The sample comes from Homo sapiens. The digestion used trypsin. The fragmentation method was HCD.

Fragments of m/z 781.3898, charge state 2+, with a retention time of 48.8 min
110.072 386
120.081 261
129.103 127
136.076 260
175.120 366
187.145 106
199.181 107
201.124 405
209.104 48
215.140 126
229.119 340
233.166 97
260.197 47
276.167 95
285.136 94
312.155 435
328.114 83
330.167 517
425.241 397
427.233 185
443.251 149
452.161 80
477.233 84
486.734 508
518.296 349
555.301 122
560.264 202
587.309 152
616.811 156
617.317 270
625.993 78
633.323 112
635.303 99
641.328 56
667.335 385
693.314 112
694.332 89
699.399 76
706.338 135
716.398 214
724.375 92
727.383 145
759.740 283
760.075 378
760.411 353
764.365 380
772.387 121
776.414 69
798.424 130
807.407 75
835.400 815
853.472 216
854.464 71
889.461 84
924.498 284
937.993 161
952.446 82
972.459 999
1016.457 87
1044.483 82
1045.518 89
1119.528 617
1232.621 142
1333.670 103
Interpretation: DITLFHAMDTLQ(+0.98)R
Confidence: secure
Mods: deamidation on Q12
Theoretical neutral mass: 1560.7606 Da
Mass error: +2.8 ppm
Bonds covered: 9 of 12
Protein match: Metastasis-associated protein MTA2 (MTA2, O94776)
Position in protein: 228-240
Neutral mass: 1560.765 Da
Order taken from the database: D1-I2, T10-Q12
Fragment annotation: 175.120 [y_1 +R], 518.296 [y_4 +TLQ(+0.98)], 633.323 [y_5 +D], 764.365 [y_6 +M], 835.400 [y_7 +A], 972.459 [y_8 +H], 486.734 [y_8(2+)], 1119.528 [y_9 +F], 560.264 [y_9(2+)], 1232.621 [y_10 +L], 616.811 [y_10(2+)], 1333.670 [y_11 +T], 667.335 [y_11(2+)], 229.119 [b_2 +DI], 330.167 [b_3 +T], 443.251 [b_4 +L], 727.383 [b_6 +FH], 798.424 [b_7 +A], 1044.483 [b_9 +MD], 694.332 [b_12(2+) +TLQ(+0.98)], 312.155 [b_3-18], 425.241 [b_4-18], 201.124 [a_2], 772.387 [prec-18(2+)], 187.145 [internal IT-28], 209.104 [internal HA], 215.140 [internal IT], 285.136 [internal FH], 110.072 [imm(H)], 120.081 [imm(F)]